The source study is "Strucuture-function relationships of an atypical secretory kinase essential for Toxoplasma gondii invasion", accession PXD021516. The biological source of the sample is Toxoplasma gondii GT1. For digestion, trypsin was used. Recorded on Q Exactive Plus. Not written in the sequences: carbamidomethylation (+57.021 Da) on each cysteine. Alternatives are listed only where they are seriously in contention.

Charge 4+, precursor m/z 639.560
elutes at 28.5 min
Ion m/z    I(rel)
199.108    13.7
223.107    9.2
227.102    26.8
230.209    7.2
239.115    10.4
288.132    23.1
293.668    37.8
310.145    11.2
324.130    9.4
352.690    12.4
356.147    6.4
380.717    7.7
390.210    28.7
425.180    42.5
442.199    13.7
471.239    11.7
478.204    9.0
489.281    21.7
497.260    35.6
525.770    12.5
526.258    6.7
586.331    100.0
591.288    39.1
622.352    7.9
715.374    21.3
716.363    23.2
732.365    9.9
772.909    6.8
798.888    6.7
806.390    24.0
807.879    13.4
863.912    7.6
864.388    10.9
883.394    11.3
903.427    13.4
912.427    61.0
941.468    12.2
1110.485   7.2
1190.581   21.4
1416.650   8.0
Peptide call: GEHTPPLPDERQQEPEEPVSQR, 99%
Elemental formula: C107H167N33O40; Calculated mass: 2554.2048 Da; Observed mass: 2554.211 Da
Peaks accounted for:
int(TP) 199.108
int(EP) 227.102
int(HT) 239.115
y5²⁺ 293.668
b6²⁺ 310.145
b3 324.130
int(EPE) 356.147
y3 390.210
b4 425.180
y8²⁺ 471.239
y4 489.281
y5 586.331
y6 715.374
b7 732.365
y13²⁺ 806.390
b14²⁺ 807.879
y14²⁺ 863.912
y15-H2O²⁺ 903.427
y15²⁺ 912.427
y8 941.468